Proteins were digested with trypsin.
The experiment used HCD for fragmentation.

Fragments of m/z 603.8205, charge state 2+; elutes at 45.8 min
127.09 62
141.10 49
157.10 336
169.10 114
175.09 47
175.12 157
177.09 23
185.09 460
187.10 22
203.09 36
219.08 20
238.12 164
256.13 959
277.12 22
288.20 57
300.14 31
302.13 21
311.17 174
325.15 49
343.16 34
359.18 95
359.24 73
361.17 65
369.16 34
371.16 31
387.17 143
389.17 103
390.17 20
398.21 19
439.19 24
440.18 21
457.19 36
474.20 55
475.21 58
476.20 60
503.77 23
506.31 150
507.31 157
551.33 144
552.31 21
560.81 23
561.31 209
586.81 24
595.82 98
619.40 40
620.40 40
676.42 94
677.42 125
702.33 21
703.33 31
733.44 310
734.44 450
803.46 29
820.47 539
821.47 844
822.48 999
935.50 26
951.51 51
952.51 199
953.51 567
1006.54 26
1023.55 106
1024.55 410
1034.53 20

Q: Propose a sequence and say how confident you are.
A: SPAMSGGIFAIR
Conf.: 0.99

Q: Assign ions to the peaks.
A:
a2 157.10
y1 175.12
b2 185.09
b3-H2O 238.12
b3 256.13
y2 288.20
internal PAM 300.14
a4 359.18
y3 359.24
b4-H2O 369.16
b4 387.17
b5 474.20
y4 506.31
y5 619.40
y6 676.42
y7 733.44
y8 820.47
y9 951.51

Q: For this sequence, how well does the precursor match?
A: With a calculated m/z of 603.8186, the error comes to +3.1 ppm.